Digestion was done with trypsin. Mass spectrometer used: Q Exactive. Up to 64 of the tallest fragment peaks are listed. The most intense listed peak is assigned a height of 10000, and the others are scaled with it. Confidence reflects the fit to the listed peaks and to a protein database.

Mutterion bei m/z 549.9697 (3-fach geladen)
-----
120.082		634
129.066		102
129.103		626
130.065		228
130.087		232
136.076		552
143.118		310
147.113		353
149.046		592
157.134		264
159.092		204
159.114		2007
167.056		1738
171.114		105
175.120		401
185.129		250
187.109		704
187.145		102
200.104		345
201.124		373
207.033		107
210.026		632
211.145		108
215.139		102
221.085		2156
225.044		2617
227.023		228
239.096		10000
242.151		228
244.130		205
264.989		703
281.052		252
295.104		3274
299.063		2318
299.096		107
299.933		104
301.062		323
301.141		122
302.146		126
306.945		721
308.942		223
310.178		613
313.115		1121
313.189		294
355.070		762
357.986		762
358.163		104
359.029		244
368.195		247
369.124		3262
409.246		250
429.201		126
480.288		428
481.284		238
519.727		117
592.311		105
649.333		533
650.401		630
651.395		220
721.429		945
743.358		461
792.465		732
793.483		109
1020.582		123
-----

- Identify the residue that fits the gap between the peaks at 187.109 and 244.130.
  The spacing of 57.021 matches glycine (G), whose residue mass is 57.021.

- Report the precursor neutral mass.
  1646.887 Da; that is (m/z − 1.00728) times 3.

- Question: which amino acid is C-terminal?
  That is lysine (K).

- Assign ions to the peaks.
  y1 +K (147.113), y2 +Y (310.178), y3 +V (409.246), y4 +A (480.288), y7 +AGI (721.429), y8 +A (792.465), y10 +DL (1020.582), b2 +SV (187.109), b3 +G (244.130), b8 (743.358), y1-H2O (129.103), y1-NH3 (130.087), b5-H2O (368.195), b6-H2O (481.284), a2 (159.114), imm. Y (136.076)

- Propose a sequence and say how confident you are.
  SVGAALEDLAAGIAVYK 0.99

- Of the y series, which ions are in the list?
  y1, y2, y3, y4, y7, y8 and y10.

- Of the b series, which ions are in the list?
  b2, b3 and b8.